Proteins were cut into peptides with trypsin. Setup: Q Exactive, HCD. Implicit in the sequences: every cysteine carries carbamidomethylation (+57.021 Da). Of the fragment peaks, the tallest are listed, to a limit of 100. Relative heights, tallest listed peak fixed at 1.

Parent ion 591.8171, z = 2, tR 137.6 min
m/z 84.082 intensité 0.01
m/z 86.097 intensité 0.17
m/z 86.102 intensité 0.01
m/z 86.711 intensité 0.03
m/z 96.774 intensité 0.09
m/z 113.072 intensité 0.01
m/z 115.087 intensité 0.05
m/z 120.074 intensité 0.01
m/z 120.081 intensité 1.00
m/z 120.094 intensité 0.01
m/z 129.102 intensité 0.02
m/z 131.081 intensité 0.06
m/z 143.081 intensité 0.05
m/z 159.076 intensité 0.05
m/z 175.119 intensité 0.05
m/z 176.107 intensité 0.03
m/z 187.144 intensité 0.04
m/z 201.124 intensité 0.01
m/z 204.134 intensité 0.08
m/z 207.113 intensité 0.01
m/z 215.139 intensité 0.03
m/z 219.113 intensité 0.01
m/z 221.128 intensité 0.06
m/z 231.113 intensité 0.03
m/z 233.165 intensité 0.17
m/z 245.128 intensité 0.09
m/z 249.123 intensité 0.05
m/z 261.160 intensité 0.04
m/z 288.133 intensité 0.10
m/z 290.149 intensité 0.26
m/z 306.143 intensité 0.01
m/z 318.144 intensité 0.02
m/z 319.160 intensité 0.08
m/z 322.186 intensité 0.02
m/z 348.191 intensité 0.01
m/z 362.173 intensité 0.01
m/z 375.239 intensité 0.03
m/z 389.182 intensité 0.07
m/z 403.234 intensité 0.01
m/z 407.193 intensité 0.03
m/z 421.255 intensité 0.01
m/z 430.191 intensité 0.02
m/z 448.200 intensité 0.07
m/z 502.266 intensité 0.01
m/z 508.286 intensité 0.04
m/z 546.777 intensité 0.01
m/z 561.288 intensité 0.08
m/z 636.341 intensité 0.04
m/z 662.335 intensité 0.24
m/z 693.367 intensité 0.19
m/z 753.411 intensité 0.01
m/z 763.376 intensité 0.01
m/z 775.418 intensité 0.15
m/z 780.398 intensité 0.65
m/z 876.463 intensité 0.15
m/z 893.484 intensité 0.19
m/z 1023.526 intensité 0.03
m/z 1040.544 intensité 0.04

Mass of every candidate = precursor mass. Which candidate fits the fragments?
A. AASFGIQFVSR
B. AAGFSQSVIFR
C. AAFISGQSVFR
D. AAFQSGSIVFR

AAFISGQSVFR, candidate C.

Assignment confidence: very strong
Interpreted peaks: immonium L/I at 86.097 | a2 at 115.087 | immonium F at 120.081 | b2 at 143.081 | y1 at 175.119 | int(IS) at 201.124 | int(AF) at 219.113 | int(FI-CO) at 233.165 | int(FI) at 261.160 | b3 at 290.149 | y2 at 322.186 | int(FIS) at 348.191 | a4 at 375.239 | b4 at 403.234 | y3 at 421.255 | y4 at 508.286 | y5 at 636.341 | y6 at 693.367 | y7-NH3 at 763.376 | y7 at 780.398 | y8-NH3 at 876.463 | y8 at 893.484 | y9-NH3 at 1023.526 | y9 at 1040.544